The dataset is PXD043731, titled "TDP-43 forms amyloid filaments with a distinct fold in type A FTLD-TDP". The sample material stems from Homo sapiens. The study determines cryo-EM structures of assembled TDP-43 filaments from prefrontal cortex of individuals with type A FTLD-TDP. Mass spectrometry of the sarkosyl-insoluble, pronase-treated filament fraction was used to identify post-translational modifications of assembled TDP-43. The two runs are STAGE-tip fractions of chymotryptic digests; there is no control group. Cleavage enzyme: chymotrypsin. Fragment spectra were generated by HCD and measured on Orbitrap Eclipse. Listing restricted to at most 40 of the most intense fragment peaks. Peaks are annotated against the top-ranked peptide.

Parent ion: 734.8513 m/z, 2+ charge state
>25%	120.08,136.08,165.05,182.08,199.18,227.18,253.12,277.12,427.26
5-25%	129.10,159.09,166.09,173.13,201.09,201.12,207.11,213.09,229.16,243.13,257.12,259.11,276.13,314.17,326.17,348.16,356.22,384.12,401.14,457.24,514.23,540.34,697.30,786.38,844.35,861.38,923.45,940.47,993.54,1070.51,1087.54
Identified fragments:
182.08,y1 +Y
253.12,y2 +A
227.18,b2 +LI
356.22,b3 +E
427.26,b4 +A
540.34,b5 +I
940.47,b9
1087.54,b10 +F
923.45,b9-NH3
1070.51,b10-NH3
199.18,a2
201.09,internal EA
243.13,internal IE
259.11,internal FE-H2O
277.12,internal FE
314.17,internal IEA
348.16,internal FEA
401.14,internal NNGD
120.08,imm F
136.08,imm Y
Candidate peptides: {"LIEAINNGDFEAY": "99%"}
PTMs: none
Molecular formula: C66H97N15O23
Observed mass: 1467.688 Da
Termini: one end was not made by the enzyme